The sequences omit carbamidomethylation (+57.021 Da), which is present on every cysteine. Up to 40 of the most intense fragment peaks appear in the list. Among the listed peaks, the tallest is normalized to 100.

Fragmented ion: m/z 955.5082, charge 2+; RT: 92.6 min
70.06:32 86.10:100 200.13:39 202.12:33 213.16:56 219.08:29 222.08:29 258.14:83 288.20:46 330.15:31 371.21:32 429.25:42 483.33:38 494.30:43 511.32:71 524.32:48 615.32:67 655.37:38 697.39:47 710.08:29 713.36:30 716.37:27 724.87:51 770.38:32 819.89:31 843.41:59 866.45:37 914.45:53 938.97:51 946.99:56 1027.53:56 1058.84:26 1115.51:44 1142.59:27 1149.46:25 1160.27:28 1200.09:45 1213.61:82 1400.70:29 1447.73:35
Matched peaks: y5 = 615.32; y7 = 843.41; y8 = 914.45; y9 = 1027.53; y10 = 1213.61; b5 = 511.32; b6 = 697.39; b5-17 = 494.30; b7-17 = 866.45; a5 = 483.33; precursor-17^2+ = 946.99; internal LV = 213.16; internal WLA = 371.21; imm. P = 70.06; imm. L/I = 86.10
Suggested sequence: ILVNAWWLANNPANWK (confidence 0.90)
Modified residues: none | Monoisotopic mass: 1908.9999 Da | Share of listed intensity explained: 47% | Bonds covered: 6 of 15 | Order not fixed by the main ion series: I1-A5, P12-K16

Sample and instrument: In terms of species, the sample is from Morus alba. Conditions of this sample: material: suspension culture cells; extract: total protein, phenol extraction, tryptic digest; time: 72 h. Proteins were digested with trypsin. Instrument used: 6550 iFunnel Q-TOF LC/MS. Fragmentation used: CID.